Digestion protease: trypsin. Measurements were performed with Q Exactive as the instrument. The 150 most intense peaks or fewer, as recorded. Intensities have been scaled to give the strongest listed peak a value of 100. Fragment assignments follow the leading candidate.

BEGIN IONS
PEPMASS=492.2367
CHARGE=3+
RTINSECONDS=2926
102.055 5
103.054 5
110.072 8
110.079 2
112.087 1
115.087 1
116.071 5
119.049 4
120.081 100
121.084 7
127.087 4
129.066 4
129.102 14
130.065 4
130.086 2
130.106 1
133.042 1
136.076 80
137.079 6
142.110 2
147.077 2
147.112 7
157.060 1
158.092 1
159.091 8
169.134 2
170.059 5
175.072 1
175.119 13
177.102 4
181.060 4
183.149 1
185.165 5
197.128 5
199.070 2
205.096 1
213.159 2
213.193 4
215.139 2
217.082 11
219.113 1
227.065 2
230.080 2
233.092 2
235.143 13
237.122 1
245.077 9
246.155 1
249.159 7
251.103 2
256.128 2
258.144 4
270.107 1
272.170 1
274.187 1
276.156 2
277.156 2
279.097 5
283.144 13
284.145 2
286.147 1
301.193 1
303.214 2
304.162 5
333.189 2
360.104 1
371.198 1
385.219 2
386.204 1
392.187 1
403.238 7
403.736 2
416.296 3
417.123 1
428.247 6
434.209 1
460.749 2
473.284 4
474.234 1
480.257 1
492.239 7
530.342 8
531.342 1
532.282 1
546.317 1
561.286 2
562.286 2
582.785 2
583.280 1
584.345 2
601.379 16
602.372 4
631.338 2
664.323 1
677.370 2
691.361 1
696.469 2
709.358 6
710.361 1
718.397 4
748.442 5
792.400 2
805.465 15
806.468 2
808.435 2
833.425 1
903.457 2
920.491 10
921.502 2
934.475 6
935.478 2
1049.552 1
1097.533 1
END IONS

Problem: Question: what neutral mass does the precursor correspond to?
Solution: It comes to 1473.688 Da, via (m/z − 1.00728) × 3.

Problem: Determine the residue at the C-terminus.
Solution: Lysine, K.

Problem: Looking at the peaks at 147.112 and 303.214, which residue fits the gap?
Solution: Gap: 156.102 | Match: arginine (R) | Residue mass: 156.101

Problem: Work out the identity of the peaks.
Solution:
  147.112 y_1
  303.214 y_2
  416.296 y_3
  530.342 y_4
  601.379 y_5
  301.193 y_5 2+
  748.442 y_6
  805.465 y_7
  403.238 y_7 2+
  920.491 y_8
  460.749 y_8 2+
  1049.552 y_9
  582.785 y_10 2+
  664.323 y_11 2+
  129.102 y_1-H2O
  130.086 y_1-NH3
  584.345 y_5-NH3
  903.457 y_8-NH3
  283.144 a_2
  492.239 parent 3+
  177.102 internal-GF-CO
  205.096 internal-GF
  217.082 internal-DE-CO
  219.113 internal-FA
  227.065 internal-DE-H2O
  245.077 internal-DE
  251.103 internal-YD-CO
  279.097 internal-YD
  360.104 internal-DED
  417.123 internal-DEDG
  102.055 imm(E)
  112.087 imm(R-NH3)
  120.081 imm(F)
  136.076 imm(Y)
  121.084 imm(F) isotope
  130.106 y_1-H2O isotope
  137.079 imm(Y) isotope
  284.145 a_2 isotope
  403.736 y_7 2+ isotope
  531.342 y_4 isotope
  806.468 y_7 isotope
  921.502 y_8 isotope

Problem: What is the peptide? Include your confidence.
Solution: FYDEDGFANLRK
Confidence: near certain, 99%

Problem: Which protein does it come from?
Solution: Translocon-associated protein subunit delta (DPMN_004582, A0A9D4MRZ3), residues 107 to 118.